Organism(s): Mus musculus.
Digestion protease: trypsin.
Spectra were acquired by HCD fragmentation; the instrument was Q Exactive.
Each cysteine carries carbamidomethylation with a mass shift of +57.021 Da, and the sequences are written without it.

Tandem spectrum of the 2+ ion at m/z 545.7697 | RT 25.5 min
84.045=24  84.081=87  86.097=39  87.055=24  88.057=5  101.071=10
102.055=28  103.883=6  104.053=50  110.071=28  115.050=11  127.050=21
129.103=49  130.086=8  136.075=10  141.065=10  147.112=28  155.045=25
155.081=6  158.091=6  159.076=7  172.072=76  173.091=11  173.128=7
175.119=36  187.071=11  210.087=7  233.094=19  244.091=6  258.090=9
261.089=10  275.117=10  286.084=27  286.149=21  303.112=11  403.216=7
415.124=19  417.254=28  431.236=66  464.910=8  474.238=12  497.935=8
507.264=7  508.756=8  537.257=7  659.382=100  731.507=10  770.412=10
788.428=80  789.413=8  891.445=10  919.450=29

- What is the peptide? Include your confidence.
  GNMELEK[GG]R [very strong, 99%]

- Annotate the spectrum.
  [(84.045, "imm. E-H2O"), (86.097, "imm. L/I"), (87.055, "imm. N"), (88.057, "imm. N isotope"), (102.055, "imm. E"), (104.053, "imm. M"), (155.045, "b2-NH3+"), (158.091, "y1-NH3+"), (172.072, "b2+"), (175.119, "y1+"), (233.094, "internal ME-CO"), (261.089, "internal ME"), (275.117, "a3+"), (286.084, "b3-NH3+"), (303.112, "b3+"), (415.124, "b4-NH3+"), (417.254, "y2+"), (537.257, "parent-NH3++"), (659.382, "y4+"), (770.412, "y5-H2O+"), (788.428, "y5+")]

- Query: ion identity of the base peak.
  That peak, m/z 659.382, is y4+: the last 4 residues (LEKR), charge 1+.

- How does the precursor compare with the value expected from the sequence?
  Theoretical m/z = 545.7691, thus error = +1.1 ppm.

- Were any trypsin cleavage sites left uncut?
  Missed sites: 0.